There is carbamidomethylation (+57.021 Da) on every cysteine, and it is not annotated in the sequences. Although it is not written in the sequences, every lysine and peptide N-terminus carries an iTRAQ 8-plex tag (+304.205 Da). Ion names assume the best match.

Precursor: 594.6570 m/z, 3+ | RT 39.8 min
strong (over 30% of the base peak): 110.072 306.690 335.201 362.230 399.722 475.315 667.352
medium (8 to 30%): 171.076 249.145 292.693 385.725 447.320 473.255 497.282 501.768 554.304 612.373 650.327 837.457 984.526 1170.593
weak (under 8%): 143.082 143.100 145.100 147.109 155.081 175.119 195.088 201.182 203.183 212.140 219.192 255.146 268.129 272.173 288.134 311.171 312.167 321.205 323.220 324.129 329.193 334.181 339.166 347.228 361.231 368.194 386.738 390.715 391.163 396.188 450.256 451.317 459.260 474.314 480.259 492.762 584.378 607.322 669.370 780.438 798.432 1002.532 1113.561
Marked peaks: 175.119 y1 +R, 272.173 y2 +P, 329.193 y3 +G, 497.282 y5 +PA, 249.145 y5(2+), 554.304 y6 +G, 667.352 y7 +P[Oxidation], 334.181 y7(2+), 780.438 y8 +L, 390.715 y8(2+), 837.457 y9 +G, 984.526 y10 +F, 492.762 y10(2+), 1113.561 y11 +E, 1170.593 y12 +G, 362.230 b1 +G, 475.315 b2 +L, 612.373 b3 +H, 306.690 b3(2+), 335.201 b4(2+) +G, 798.432 b5 +E, 399.722 b5(2+), 473.255 b6(2+) +F, 1002.532 b7 +G, 501.768 b7(2+), 255.146 y2-NH3, 312.167 y3-NH3, 480.259 y5-NH3, 650.327 y7-NH3, 447.320 a2, 584.378 a3, 143.082 internal P[Oxidation]G-CO, 155.081 internal GP, 171.076 internal P[Oxidation]G, 195.088 internal HG, 268.129 internal P[Oxidation]GP, 324.129 internal HGE, 339.166 internal P[Oxidation]GPA, 391.163 internal GEFG, 396.188 internal P[Oxidation]GPAG, 110.072 immonium H
Putative peptide: GLHGEFGLP[Oxidation]GPAGPR
Conf.: fairly confident, 90%
Modifications: oxidation on P9 | Chemical formula: C73[13C]7H124N23[15N]O22 | Theoretical neutral mass: 1780.9527 Da | Precursor mass error: -2.0 ppm | Explained intensity: 85% | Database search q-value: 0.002 | Protein: Collagen alpha-2(I) chain (COL1A2, P08123) | Precursor neutral mass: 1780.949 Da

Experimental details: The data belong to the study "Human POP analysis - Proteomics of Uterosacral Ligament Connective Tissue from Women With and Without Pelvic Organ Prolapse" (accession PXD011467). Sample source (organism): Homo sapiens. Conditions of this sample: material: uterosacral ligament connective tissue. The proteins underwent trypsin digestion. The mass spectrometer was Q Exactive.